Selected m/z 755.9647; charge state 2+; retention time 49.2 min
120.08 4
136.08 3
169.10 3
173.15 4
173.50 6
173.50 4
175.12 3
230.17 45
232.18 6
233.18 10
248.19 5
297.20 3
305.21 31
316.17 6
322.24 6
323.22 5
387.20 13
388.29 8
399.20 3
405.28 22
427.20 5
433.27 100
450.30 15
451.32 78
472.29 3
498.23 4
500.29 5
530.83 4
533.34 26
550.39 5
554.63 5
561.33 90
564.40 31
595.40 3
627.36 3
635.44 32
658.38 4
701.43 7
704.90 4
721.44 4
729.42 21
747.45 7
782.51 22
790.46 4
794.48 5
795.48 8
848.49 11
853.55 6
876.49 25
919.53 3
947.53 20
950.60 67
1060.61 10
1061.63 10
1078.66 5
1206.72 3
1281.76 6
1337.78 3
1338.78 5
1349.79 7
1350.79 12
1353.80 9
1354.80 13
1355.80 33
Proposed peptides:
1) [TMTpro]-QQPAFALK[TMTpro]: confident
Modified residues: a TMTpro tag on the N-terminus and a TMTpro tag on K8
Intensity explained: 71%
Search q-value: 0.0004
Peak labels: 120.08 [Imm-F] | 169.10 [int PA] | 305.21 [whole tag] | 316.17 [int PAF] | 387.20 [int PAFA] | 405.28 [a1] | 433.27 [b1] | 451.32 [y1] | 500.29 [int PAFAL] | 533.34 [a2] | 561.33 [b2] | 564.40 [y2] | 635.44 [y3] | 658.38 [b3] | 701.43 [a4] | 729.42 [b4] | 747.45 [p-17^2+] | 782.51 [y4] | 848.49 [a5] | 853.55 [y5] | 876.49 [b5] | 919.53 [a6] | 947.53 [b6] | 950.60 [y6] | 1060.61 [b7] | 1061.63 [y7-17] | 1078.66 [y7]

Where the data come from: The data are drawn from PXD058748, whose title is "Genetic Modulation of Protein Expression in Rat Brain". The sample material stems from Rattus norvegicus. The sample: material: whole brain. Protein cleavage by trypsin. Fragment spectra were generated by HCD and measured on Orbitrap Fusion.